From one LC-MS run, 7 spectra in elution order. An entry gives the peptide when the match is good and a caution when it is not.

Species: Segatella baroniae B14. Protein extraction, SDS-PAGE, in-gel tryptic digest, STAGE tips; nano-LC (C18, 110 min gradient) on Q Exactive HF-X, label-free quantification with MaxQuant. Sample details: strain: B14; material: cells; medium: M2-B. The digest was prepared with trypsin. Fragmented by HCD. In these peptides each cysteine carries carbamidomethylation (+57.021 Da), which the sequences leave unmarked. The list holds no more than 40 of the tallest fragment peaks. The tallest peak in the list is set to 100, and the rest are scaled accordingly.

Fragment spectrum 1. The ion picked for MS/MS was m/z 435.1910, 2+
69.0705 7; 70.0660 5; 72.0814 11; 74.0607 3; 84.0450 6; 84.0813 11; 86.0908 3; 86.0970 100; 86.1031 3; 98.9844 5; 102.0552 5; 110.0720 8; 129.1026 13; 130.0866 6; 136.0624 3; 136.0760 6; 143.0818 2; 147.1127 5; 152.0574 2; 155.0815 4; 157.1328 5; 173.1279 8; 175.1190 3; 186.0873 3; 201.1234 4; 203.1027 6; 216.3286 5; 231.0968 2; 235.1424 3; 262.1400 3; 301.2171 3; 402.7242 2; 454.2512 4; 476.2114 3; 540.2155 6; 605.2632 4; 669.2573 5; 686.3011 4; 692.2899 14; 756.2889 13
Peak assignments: y(1) +K at 147.1127, y(2) +D at 262.1400, y(4) +M[Oxidation]M at 540.2155, y(5) +E at 669.2573, y(6) +S at 756.2889, b(2) +IS at 201.1234, y(1)-H2O at 129.1026, y(1)-NH3 at 130.0866, y(5)-CH4SO at 605.2632, y(6)-CH4SO at 692.2899, a(2) at 173.1279, E-H2O immonium at 84.0450, K-NH3 immonium at 84.0813, L/I immonium at 86.0970, E immonium at 102.0552
Best candidate: ISEM[Oxidation]MDK
Estimated confidence: tentative
Runners-up: ISEMM[Oxidation]DK, tentative
Precursor neutral mass: 868.367 Da

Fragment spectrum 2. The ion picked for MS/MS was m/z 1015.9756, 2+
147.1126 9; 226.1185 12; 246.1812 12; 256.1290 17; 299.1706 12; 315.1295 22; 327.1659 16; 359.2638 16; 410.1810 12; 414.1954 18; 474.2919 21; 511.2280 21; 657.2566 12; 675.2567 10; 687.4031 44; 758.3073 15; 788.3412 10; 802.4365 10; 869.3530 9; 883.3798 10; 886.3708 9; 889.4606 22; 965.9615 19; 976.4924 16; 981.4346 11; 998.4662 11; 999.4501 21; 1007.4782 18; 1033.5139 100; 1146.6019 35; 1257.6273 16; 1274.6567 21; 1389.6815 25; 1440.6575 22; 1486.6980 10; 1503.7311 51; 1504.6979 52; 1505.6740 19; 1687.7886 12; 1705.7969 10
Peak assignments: y(1) +K at 147.1126, y(8) at 883.3798, b(3) +ADQ at 315.1295, b(4) +V at 414.1954, y(13)-CH4SO at 1440.6575, parent-NH3²⁺ at 1007.4782
Best candidate: ADQVIPM[Oxidation]YTIAGNEYDSK
Estimated confidence: tentative
Runners-up: none in contention
Precursor neutral mass: 2029.937 Da

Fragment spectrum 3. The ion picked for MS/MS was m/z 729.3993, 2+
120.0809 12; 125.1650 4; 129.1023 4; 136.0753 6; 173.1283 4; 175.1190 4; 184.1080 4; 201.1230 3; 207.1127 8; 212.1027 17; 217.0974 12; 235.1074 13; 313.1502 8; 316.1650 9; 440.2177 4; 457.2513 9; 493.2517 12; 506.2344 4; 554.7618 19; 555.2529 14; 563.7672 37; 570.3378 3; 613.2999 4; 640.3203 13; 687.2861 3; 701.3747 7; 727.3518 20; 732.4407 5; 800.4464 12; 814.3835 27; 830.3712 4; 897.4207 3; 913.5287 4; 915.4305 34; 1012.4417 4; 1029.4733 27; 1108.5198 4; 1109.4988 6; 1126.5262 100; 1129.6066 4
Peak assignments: y(1) +R at 175.1190, y(4) +PNA at 457.2513, y(5) +I at 570.3378, y(6) +M at 701.3747, y(7) +V at 800.4464, y(8) +I at 913.5287, y(10) +DT at 1129.6066, b(2) +SI at 201.1230, a(2) at 173.1283
Best candidate: SIQDTIVMIPNAR
Estimated confidence: fairly confident
Runners-up: none in contention
Modified residues: none
Precursor neutral mass: 1456.784 Da
Order not shown by the fragments: S1-I2, D4-T5, P10-A12
Probably mixed in: FSVPNTSSFGGGFR/2 at m/z 730.35, with b(2) at 235.1074, y(5) at 493.2517, y(6) at 640.3203, y(7) at 727.3518, y(8) at 814.3835, y(9) at 915.4305, y(10) at 1029.4733, y(11) at 1126.5262

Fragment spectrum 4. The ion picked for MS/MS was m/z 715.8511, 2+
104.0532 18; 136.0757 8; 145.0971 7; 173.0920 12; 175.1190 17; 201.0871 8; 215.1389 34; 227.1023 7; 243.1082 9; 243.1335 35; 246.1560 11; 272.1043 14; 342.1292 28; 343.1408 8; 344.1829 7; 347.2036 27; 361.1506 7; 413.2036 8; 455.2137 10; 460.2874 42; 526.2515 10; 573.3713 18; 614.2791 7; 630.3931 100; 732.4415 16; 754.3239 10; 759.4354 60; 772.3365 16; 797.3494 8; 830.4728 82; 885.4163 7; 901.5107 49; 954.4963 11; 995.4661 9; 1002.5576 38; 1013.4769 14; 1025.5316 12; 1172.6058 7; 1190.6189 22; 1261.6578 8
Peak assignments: y(8) at 954.4963, y(9) +A at 1025.5316, b(3) +AGN at 243.1082, M immonium at 104.0532, Y immonium at 136.0757
Best candidate: AGNYADLFSTMIK
Estimated confidence: fairly confident
Runners-up: none in contention
Modified residues: none
Precursor neutral mass: 1429.688 Da
Order not shown by the fragments: A1-N3, D6-K13

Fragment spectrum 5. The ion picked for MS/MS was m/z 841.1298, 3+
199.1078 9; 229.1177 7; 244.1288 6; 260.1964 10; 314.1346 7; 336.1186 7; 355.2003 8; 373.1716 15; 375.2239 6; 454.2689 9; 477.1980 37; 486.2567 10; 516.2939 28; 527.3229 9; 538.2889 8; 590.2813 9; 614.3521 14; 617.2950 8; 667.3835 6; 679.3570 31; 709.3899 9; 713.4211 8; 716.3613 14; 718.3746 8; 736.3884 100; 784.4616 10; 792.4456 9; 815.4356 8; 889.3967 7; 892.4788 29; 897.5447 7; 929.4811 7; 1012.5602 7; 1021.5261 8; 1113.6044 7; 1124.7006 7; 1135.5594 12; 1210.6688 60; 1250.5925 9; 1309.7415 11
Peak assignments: y(5) at 527.3229, y(6) +S at 614.3521, y(7) +V at 713.4211, y(8) +A at 784.4616, y(9) +L at 897.5447, y(10) +D at 1012.5602, y(11) +T at 1113.6044, y(12) +P at 1210.6688, y(13) +V at 1309.7415, b(3) +SGV at 244.1288, b(4) +E at 373.1716, b(5) +I at 486.2567, internal PTD at 314.1346, internal AVSP at 355.2003
Best candidate: SGVEIPAGSITTVVPTDLAVSPSPVK
Estimated confidence: fairly confident
Runners-up: none in contention
Modified residues: none
Precursor neutral mass: 2520.368 Da
Order not shown by the fragments: S1-V3, P6-V13, P22-K26
Probably mixed in: VDFPTGVVNVELDNEGVPTYDIK/3 at m/z 840.75, with y(2) at 260.1964, y(3) at 375.2239, y(4) at 538.2889, b(6) at 617.2950, b(7) at 716.3613, y(6) at 736.3884, b(8) at 815.4356, y(8) at 892.4788, b(9) at 929.4811, y(9) at 1021.5261, y(10) at 1135.5594, y(11) at 1250.5925

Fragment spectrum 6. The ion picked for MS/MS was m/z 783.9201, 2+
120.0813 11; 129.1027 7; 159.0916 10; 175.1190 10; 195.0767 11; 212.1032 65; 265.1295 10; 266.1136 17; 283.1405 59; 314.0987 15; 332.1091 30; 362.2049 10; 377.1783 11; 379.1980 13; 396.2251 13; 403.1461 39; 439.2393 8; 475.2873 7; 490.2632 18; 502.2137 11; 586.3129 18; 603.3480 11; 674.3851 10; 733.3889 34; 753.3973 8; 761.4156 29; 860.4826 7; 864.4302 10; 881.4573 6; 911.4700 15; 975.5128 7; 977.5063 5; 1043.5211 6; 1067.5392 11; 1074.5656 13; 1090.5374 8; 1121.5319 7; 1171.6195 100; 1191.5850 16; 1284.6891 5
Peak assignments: y(6) at 733.3889, y(7) +M at 864.4302, y(8) +L at 977.5063, y(9) +P at 1074.5656, y(10) +P at 1171.6195, y(10)²⁺ at 586.3129, b(2) +NP at 212.1032, b(3) +A at 283.1405, b(4) +L at 396.2251, y(1)-H2O at 129.1027, b(2)-NH3 at 195.0767, b(3)-H2O at 265.1295, b(3)-NH3 at 266.1136, b(4)-NH3 at 379.1980, internal PPLM at 439.2393, F immonium at 120.0813
Best candidate: NPALPPLMPFLDNK
Estimated confidence: confident
Runners-up: none in contention
Modified residues: none
Precursor neutral mass: 1565.826 Da
Order not shown by the fragments: N1-P2, P9-K14
Probably mixed in: VGATGLWQFMIGTGK/2 at m/z 783.41, with y(4) at 362.2049, y(5) at 475.2873, y(7) at 753.3973, y(8) at 881.4573, y(9) at 1067.5392

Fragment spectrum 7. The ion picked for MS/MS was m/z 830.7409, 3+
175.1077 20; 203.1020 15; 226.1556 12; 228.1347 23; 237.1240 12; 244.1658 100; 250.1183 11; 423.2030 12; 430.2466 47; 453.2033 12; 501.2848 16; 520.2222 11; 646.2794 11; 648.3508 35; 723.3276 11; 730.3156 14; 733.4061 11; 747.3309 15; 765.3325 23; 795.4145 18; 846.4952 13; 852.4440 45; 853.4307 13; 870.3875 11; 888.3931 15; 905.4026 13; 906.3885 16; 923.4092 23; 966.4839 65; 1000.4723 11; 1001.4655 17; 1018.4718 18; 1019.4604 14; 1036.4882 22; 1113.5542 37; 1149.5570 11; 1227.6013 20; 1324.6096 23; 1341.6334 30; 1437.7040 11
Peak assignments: y(2) +PK at 244.1658, y(3) +W at 430.2466, y(4) +A at 501.2848, y(5) +F at 648.3508, y(6) +F at 795.4145, y(7) +G at 852.4440, y(8) +N at 966.4839, y(9) +F at 1113.5542, y(10) +N at 1227.6013, y(11) +N at 1341.6334, b(2) +TT at 203.1020, b(7) at 765.3325, b(9) +TG at 923.4092, b(10) +L at 1036.4882, b(11) +L at 1149.5570, y(2)-H2O at 226.1556, y(11)-NH3 at 1324.6096, y(12)-NH3 at 1437.7040, b(7)-H2O at 747.3309, b(9)-H2O at 905.4026, b(9)-NH3 at 906.3885, b(10)-H2O at 1018.4718, b(10)-NH3 at 1019.4604, a(2) at 175.1077, internal NL at 228.1347, internal GFFA at 423.2030
Best candidate: TTYGDNLTGLLNNFNGFFAWPK
Estimated confidence: confident
Runners-up: none in contention
Modified residues: none
Precursor neutral mass: 2489.201 Da
Order not shown by the fragments: Y3-L7, T8-G9, P21-K22